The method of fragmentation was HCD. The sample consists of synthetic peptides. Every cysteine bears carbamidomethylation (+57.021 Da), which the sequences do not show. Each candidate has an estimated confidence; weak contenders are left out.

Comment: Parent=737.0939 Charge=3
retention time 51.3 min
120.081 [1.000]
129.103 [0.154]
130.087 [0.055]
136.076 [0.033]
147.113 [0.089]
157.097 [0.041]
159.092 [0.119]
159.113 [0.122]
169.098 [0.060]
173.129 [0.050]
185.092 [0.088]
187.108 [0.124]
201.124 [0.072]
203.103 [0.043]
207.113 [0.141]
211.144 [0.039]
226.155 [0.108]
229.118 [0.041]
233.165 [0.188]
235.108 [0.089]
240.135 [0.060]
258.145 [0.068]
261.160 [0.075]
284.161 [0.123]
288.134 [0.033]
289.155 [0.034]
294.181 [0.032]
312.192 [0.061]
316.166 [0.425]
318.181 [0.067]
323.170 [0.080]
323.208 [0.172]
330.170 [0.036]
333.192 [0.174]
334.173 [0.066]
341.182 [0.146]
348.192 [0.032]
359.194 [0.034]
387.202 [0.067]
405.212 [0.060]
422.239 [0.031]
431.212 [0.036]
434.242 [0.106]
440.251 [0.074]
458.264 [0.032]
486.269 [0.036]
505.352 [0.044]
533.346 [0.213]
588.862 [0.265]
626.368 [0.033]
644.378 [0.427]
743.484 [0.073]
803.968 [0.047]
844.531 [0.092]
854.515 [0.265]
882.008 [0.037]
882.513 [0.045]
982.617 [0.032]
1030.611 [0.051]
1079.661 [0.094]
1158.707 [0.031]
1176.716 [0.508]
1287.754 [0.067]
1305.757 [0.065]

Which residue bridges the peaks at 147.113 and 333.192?
gap=186.079; residue=tryptophan (W); residue mass=186.079

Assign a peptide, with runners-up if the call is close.
1. VSFLGVTTVEPPKPIPLTWK: confident, 99%

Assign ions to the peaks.
120.081 [imm. F], 129.103 [y1-H2O], 130.087 [y1-NH3], 147.113 [y1], 157.097 [internal-GV], 159.092 [imm. W], 159.113 [a2], 169.098 [b2-H2O], 173.129 [internal-VT-CO], 185.092 [internal-TT-H2O], 187.108 [b2], 201.124 [internal-VT], 203.103 [internal-TT], 207.113 [internal-SF-CO], 211.144 [internal-PI], 226.155 [internal-PK], 229.118 [internal-VE], 233.165 [internal-FL-CO], 235.108 [internal-SF], 240.135 [internal-GVT-H2O], 258.145 [internal-GVT], 261.160 [internal-FL], 288.134 [internal-TW], 294.181 [internal-PLT-H2O], 312.192 [internal-PLT], 316.166 [b3-H2O], 318.181 [internal-FLG], 323.208 [internal-PPK], 333.192 [y2], 334.173 [b3], 348.192 [internal-SFL], 359.194 [internal-GVTT], 405.212 [internal-SFLG], 431.212 [internal-TTVE], 434.242 [y3], 486.269 [b5-H2O], 533.346 [internal-PPKPI], 588.862 [y10^2+], 626.368 [y5-H2O], 644.378 [y5], 803.968 [y14^2+], 854.515 [y7], 882.008 [y16^2+], 882.513 [y16^2+ M+1], 982.617 [y8], 1079.661 [y9], 1158.707 [y10-H2O], 1176.716 [y10], 1287.754 [y11-H2O], 1305.757 [y11]